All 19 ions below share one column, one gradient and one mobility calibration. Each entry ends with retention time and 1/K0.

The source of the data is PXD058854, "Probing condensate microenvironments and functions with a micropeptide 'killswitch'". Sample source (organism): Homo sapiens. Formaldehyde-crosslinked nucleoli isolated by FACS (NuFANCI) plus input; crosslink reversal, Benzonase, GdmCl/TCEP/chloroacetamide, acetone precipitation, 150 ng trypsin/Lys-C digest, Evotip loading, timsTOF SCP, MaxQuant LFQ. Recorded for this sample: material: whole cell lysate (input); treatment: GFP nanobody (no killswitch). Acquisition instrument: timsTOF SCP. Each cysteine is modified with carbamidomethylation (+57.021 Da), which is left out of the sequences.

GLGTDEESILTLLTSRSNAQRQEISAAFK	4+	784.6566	53.7	1.018
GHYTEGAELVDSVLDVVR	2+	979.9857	53.3	1.177
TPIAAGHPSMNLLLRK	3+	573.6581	32.6	0.866
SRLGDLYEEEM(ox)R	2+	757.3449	29.9	1.007
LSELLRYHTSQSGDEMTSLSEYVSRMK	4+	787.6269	42.5	1.022
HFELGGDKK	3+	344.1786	13.0	0.667
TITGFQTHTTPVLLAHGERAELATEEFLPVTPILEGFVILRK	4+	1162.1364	61.6	1.292
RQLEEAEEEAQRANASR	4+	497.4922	16.7	0.803
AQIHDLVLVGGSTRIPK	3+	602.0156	33.6	0.923
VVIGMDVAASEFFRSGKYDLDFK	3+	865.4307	52.6	1.116
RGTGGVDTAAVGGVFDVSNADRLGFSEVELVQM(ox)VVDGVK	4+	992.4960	61.9	1.216
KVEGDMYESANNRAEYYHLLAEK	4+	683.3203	31.0	0.932
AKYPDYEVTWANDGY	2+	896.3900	38.0	1.094
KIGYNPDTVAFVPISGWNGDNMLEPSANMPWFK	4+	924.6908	61.2	1.134
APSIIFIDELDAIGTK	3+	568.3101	57.6	0.816
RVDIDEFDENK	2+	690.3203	24.4	0.969
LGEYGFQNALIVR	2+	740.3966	43.3	1.021
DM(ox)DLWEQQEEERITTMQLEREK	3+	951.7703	37.9	1.113
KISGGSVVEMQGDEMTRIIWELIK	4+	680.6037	62.1	0.898